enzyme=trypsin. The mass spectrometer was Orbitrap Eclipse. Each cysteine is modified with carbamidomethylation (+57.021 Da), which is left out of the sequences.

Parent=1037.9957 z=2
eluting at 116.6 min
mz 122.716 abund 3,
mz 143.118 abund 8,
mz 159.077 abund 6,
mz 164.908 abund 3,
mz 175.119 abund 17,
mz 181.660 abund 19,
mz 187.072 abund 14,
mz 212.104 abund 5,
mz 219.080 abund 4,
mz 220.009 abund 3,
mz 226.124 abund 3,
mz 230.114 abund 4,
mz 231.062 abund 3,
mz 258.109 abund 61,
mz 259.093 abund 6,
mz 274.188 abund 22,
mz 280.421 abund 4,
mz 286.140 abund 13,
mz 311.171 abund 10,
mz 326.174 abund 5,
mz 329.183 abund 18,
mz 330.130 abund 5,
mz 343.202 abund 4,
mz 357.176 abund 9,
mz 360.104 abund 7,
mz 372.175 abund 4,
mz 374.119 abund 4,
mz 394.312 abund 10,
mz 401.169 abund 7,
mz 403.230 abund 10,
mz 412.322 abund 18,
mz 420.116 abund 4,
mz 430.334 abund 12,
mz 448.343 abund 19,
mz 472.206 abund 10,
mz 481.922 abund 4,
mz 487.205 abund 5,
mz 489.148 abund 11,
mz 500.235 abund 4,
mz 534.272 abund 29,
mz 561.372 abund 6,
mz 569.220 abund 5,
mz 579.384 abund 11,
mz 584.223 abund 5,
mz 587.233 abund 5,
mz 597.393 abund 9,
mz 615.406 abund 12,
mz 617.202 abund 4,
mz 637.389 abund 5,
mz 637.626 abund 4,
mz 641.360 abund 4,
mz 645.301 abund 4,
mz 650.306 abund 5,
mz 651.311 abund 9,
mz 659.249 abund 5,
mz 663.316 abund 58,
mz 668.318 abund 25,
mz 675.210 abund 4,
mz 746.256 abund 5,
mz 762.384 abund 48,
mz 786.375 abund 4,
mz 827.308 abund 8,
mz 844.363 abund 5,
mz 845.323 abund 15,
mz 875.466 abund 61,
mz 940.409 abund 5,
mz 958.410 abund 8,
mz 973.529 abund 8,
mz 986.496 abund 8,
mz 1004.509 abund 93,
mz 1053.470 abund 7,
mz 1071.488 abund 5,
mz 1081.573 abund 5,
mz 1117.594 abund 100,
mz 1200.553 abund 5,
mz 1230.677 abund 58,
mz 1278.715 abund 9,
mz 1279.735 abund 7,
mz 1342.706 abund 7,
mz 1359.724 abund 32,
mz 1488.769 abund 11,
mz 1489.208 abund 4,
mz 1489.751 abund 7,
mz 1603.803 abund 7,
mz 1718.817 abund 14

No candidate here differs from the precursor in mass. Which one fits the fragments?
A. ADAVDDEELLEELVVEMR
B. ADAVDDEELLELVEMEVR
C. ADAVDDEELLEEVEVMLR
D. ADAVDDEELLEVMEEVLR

Chosen: B (ADAVDDEELLELVEMEVR). Counting the matched b and y ions gives 18 for A, 22 for B, 17 for C and 17 for D.

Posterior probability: 0.99
Explained peaks:
159.08,a2
175.12,y1
187.07,b2
230.11,a3
231.06,internal DD
258.11,b3
259.09,internal EE
274.19,y2
286.14,internal DAV
329.18,a4
330.13,internal VDD
357.18,b4
360.10,internal DDE
372.18,internal EEL
374.12,internal DEE
401.17,internal DAVD
403.23,y3
472.21,b5
487.21,internal DEEL
489.15,internal DDEE
534.27,y4
569.22,b6-H2O
587.23,b6
645.30,y5-H2O
663.32,y5
762.38,y6
827.31,b8-H2O
845.32,b8
875.47,y7
958.41,b9
986.50,y8-H2O
1004.51,y8
1053.47,b10-H2O
1071.49,b10
1117.59,y9
1230.68,y10
1342.71,y11-NH3
1359.72,y11
1488.77,y12
1603.80,y13
1718.82,y14